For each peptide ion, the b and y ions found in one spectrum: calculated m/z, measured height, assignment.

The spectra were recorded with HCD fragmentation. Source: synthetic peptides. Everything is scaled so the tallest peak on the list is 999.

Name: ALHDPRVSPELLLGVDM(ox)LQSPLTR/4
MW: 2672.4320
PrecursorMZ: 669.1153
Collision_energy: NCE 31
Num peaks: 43
175.119 120 y(1)
185.128 30 b(2)
243.655 110 y(4) 2+
276.167 70 y(2)
287.171 30 y(5) 2+
322.187 120 b(3)
351.201 20 y(6) 2+
389.251 50 y(3)
437.214 410 b(4)
438.738 20 b(8) 2+
443.582 20 b(12) 3+
481.260 30 y(8) 2+
486.303 480 y(4)
500.284 30 b(14) 3+
538.774 20 y(9) 2+
551.786 240 b(10) 2+
573.336 999 y(5)
608.328 789 b(11) 2+
616.819 10 y(11) 2+
658.356 50 b(18) 3+
664.870 819 b(12) 2+
673.361 10 y(12) 2+
701.394 799 y(6)
721.412 270 b(13) 2+
749.922 539 b(14) 2+
762.403 20 b(21) 3+
786.445 20 y(14) 2+
789.437 20 b(7)
799.457 90 b(15) 2+
814.478 270 y(7)
856.970 300 b(16) 2+
876.469 40 b(8)
899.493 20 y(16) 2+
930.488 110 b(17) 2+
961.514 30 y(8)
987.030 10 b(18) 2+
1076.541 60 y(9)
1102.564 60 b(10)
1215.648 90 b(11)
1232.630 20 y(11)
1328.732 70 b(12)
1441.816 20 b(13)
1498.838 10 b(14)

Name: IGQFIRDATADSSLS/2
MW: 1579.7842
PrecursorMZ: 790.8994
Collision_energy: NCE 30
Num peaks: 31
106.050 20 y(1)
171.113 90 b(2)
219.134 430 y(2)
299.171 420 b(3)
306.166 50 y(3)
393.198 40 y(4)
446.240 190 b(4)
451.248 60 b(8) 2+
501.772 200 b(9) 2+
508.225 20 y(5)
537.291 140 b(10) 2+
559.324 70 b(5)
579.262 60 y(6)
594.804 999 b(11) 2+
638.320 230 b(12) 2+
641.817 30 y(12) 2+
680.310 20 y(7)
681.836 60 b(13) 2+
715.425 120 b(6)
738.378 20 b(14) 2+
830.452 130 b(7)
901.489 310 b(8)
1002.537 340 b(9)
1022.475 90 y(10)
1073.574 380 b(10)
1135.559 70 y(11)
1188.601 500 b(11)
1275.633 200 b(12)
1282.627 90 y(12)
1362.665 500 b(13)
1467.707 30 y(14)

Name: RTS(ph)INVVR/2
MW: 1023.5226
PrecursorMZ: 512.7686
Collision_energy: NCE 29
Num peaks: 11
175.119 999 y(1)
258.156 280 b(2)
274.187 140 y(2)
373.256 90 y(3)
425.154 80 b(3)
487.299 280 y(4)
600.383 659 y(5)
652.281 230 b(5)
751.350 350 b(6)
767.381 80 y(6)
850.418 390 b(7)

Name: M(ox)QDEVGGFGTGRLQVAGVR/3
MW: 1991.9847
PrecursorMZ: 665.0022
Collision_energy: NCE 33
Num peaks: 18
175.119 70 y(1)
276.101 110 b(2)
391.128 70 b(3)
402.246 20 y(4)
478.293 20 y(9) 2+
501.314 20 y(5)
520.171 70 b(4)
528.817 20 y(10) 2+
557.328 130 y(11) 2+
629.373 20 y(6)
630.862 60 y(12) 2+
659.373 170 y(13) 2+
687.884 999 y(14) 2+
737.418 440 y(15) 2+
742.457 30 y(7)
801.939 360 y(16) 2+
859.453 559 y(17) 2+
923.482 80 y(18) 2+

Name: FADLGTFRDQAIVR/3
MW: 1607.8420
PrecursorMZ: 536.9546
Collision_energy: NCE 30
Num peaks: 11
175.119 60 y(1)
219.113 170 b(2)
334.140 210 b(3)
502.785 40 y(8) 2+
553.309 70 y(9) 2+
581.820 569 y(10) 2+
586.367 50 y(5)
638.362 450 y(11) 2+
695.875 999 y(12) 2+
701.394 20 y(6)
731.394 420 y(13) 2+

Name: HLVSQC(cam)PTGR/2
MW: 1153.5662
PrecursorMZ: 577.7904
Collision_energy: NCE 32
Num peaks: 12
175.119 20 y(1)
251.150 589 b(2)
350.219 80 b(3)
430.241 50 y(4)
437.251 10 b(4)
565.309 20 b(5)
590.271 70 y(5)
718.330 50 y(6)
725.340 20 b(6)
805.362 440 y(7)
904.431 999 y(8)
1017.515 340 y(9)

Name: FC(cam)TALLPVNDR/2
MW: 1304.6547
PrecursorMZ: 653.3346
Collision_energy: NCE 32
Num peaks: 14
175.119 150 y(1)
290.146 20 y(2)
300.659 30 y(5) 2+
308.106 230 b(2)
409.154 70 b(3)
480.191 40 b(4)
503.257 30 y(4)
593.275 40 b(5)
600.310 999 y(5)
713.394 480 y(6)
826.478 340 y(7)
897.515 270 y(8)
998.563 599 y(9)
1158.594 20 y(10)

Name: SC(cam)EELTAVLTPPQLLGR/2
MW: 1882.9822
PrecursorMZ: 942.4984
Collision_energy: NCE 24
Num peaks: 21
232.140 60 y(2)
248.070 30 b(2)
345.224 20 y(3)
377.113 30 b(3)
458.309 20 y(4)
506.155 70 b(4)
619.239 80 b(5)
683.420 30 y(6)
720.287 70 b(6)
780.473 999 y(7)
791.324 100 b(7)
881.520 490 y(8)
890.392 210 b(8)
994.604 539 y(9)
1003.477 110 b(9)
1093.673 320 y(10)
1104.524 150 b(10)
1164.710 210 y(11)
1265.758 200 y(12)
1378.842 40 y(13)
1507.884 20 y(14)

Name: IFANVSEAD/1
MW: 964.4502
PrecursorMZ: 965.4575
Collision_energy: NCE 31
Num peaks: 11
134.045 40 y(1)
205.082 160 y(2)
261.160 999 b(2)
332.197 529 b(3)
334.124 60 y(3)
421.157 180 y(4)
446.240 959 b(4)
520.225 40 y(5)
545.308 719 b(5)
632.340 90 b(6)
761.383 100 b(7)

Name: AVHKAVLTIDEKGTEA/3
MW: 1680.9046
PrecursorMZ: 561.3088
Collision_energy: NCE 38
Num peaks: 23
171.113 330 b(2)
219.098 60 y(2)
303.690 90 b(6) 2+
308.172 999 b(3)
320.145 20 y(3)
360.232 120 b(7) 2+
377.167 30 y(4)
410.756 90 b(8) 2+
436.267 609 b(4)
505.262 669 y(5)
507.304 809 b(5)
524.811 30 b(10) 2+
606.372 579 b(6)
634.304 380 y(6)
681.891 10 b(13) 2+
719.456 190 b(7)
749.331 799 y(7)
756.407 20 y(14) 2+
820.504 200 b(8)
862.415 220 y(8)
963.463 120 y(9)
1048.615 20 b(10)
1076.547 10 y(10)

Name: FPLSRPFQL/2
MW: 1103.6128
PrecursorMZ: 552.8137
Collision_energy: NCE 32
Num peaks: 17
132.102 80 y(1)
245.128 200 b(2)
260.160 30 y(2)
349.703 30 b(6) 2+
358.213 80 b(3)
423.237 20 b(7) 2+
479.279 609 y(8) 2+
487.266 60 b(8) 2+
504.282 70 y(4)
601.346 70 b(5)
660.383 60 y(5)
698.398 90 b(6)
747.415 779 y(6)
845.467 50 b(7)
860.499 999 y(7)
957.552 450 y(8)
973.525 50 b(8)

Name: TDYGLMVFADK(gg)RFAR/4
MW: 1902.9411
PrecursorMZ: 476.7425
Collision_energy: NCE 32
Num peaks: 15
175.119 579 y(1)
217.082 90 b(2)
375.537 40 y(8) 3+
396.235 470 y(5) 2+
437.167 110 b(4)
453.749 90 y(6) 2+
489.267 340 y(7) 2+
550.251 160 b(5)
562.802 999 y(8) 2+
563.296 729 y(13) 3+
612.336 490 y(9) 2+
677.856 220 y(10) 2+
681.291 40 b(6)
734.398 50 y(11) 2+
762.909 100 y(12) 2+

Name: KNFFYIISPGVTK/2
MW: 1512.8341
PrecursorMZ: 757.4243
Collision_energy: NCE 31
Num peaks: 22
147.113 240 y(1)
243.145 160 b(2)
248.160 470 y(2)
347.229 50 y(3)
390.214 230 b(3)
404.250 60 y(4)
501.303 999 y(5)
537.282 150 b(4)
588.335 649 y(6)
700.345 200 b(5)
701.419 400 y(7)
813.429 200 b(6)
814.503 430 y(8)
926.513 200 b(7)
977.567 659 y(9)
1013.545 130 b(8)
1124.635 350 y(10)
1167.620 90 b(10)
1266.688 80 b(11)
1271.703 290 y(11)
1367.736 50 b(12)
1385.746 230 y(12)

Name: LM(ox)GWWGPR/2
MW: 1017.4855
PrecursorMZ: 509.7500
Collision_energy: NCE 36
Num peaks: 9
175.119 60 y(1)
261.127 90 b(2)
272.172 50 y(2)
318.148 50 b(3)
329.193 270 y(3)
515.273 380 y(4)
701.352 120 y(5)
758.373 999 y(6)
905.409 100 y(7)